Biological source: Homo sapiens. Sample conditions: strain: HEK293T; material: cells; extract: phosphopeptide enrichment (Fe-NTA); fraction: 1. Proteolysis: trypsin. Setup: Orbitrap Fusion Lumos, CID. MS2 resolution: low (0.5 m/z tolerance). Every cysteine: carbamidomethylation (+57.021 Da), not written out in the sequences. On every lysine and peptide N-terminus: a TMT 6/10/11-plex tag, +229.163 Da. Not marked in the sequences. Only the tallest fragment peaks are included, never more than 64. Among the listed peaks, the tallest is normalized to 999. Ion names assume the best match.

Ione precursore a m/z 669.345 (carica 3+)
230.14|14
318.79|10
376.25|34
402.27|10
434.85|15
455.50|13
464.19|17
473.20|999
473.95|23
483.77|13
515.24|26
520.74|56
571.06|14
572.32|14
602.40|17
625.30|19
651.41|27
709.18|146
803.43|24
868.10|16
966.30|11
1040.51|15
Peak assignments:
| m/z | ion |
|---|---|
| 376.25 | y1 +K |
| 803.43 | y4 +S(ph)PY |
| 1040.51 | b8 |
| 520.74 | b8++ |
Candidates:
1) GLPAMNNLYS(ph)PYK (confidence 90%)
Modifications: phosphorylation on S10; Elemental formula: C83[13C]8H143N18[15N]2O26PS; Calculated monoisotopic mass: 2005.0150 Da; Share of listed intensity explained: 8%; Backbone bonds with an ion: 3 of 12; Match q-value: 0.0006; Protein match: One cut domain family member 2 (ONECUT2, O95948); Protein positions: 203-215; Organism: Homo sapiens; Neutral mass: 2005.013 Da; Order not shown by the fragments: G1-L8, S10-Y12